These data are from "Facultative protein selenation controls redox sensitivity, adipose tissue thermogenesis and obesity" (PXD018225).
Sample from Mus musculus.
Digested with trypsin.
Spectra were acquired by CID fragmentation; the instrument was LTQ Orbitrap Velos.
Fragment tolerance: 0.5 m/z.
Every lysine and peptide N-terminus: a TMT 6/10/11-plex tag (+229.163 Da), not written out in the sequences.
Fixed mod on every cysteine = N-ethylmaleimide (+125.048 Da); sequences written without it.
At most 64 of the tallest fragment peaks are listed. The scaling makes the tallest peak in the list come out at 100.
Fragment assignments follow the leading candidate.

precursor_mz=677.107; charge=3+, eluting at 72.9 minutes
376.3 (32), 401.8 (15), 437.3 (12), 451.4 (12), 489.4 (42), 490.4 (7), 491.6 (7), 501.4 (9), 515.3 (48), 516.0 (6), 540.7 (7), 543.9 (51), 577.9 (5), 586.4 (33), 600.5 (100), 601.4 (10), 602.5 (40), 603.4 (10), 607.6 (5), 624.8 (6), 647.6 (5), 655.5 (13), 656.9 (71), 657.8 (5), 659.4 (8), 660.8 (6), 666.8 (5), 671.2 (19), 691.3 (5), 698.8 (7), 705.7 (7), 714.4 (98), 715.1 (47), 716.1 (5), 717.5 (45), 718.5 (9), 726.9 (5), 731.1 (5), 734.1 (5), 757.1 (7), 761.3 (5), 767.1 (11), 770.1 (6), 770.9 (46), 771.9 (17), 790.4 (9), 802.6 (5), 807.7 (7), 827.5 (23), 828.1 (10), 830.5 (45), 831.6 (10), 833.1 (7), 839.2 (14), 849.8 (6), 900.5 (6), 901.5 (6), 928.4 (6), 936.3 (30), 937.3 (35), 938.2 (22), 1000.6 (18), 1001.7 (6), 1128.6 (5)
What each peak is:
| m/z | ion |
|---|---|
| 376.3 | y1 |
| 401.8 | b3 2+ |
| 451.4 | b4 2+ |
| 489.4 | y2 |
| 490.4 | y2 isotope |
| 515.3 | b5 2+ |
| 543.9 | b6 2+ |
| 600.5 | b7 2+ |
| 602.5 | y3 |
| 603.4 | y3 isotope |
| 656.9 | b8 2+ |
| 714.4 | b9 2+ |
| 717.5 | y4 |
| 718.5 | y4 isotope |
| 770.9 | b10 2+ |
| 802.6 | b3 |
| 827.5 | b11 2+ |
| 830.5 | y5 |
| 831.6 | y5 isotope |
| 1000.6 | y7 |
| 1128.6 | y8 |
Putative peptide: TKNVQGIIDILK (very high)
PTMs: only the fixed ones
Matched intensity: 61%
Cleavages seen: 9 of 11
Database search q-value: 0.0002
Protein match: Leucine-rich PPR motif-containing protein, mitochondrial (Lrpprc, Q6PB66)
Organism: Mus musculus